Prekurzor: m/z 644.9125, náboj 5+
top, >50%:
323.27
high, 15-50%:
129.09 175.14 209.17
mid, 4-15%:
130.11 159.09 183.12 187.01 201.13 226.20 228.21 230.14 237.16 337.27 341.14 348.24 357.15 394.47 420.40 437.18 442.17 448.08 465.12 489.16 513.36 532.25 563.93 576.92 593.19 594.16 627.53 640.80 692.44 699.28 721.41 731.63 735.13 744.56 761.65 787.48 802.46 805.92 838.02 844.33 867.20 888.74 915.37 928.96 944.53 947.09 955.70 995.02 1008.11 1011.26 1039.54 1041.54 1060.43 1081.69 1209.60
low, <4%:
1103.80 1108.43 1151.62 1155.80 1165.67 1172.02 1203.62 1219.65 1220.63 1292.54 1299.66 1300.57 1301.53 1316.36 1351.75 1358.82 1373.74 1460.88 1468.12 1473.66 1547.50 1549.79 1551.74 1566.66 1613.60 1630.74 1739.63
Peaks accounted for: 175.14 = y1 +R, 230.14 = y3++ +QR, 323.27 = y5++ +SV, 802.46 = y12++, 944.53 = y15++ +NAV, 1041.54 = y17++ +HG, 237.16 = b2 +HV, 465.12 = b4 +EV, 593.19 = b5 +Q, 692.44 = b6 +V, 420.40 = b7++ +F, 442.17 = y3-NH3, 627.53 = y5-H2O, 348.24 = b3-H2O, 209.17 = a2, 437.18 = a4
Sequences that fit:
  HVEVQVFGDQHGNAVYLFERDC(diox)SVQRR [80%]
  anything else [20%]
Precursor neutral mass: 3219.526 Da

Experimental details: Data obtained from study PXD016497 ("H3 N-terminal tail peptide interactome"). The sample is from Xenopus laevis. Sample details: material: egg extract; extract: biotinylated H3.3 N-terminal tail peptide pull-down, streptavidin beads. Enzyme: trypsin. Instrument: Orbitrap Fusion, HCD. Fragments were measured at unit resolution, so match them within 0.5 m/z.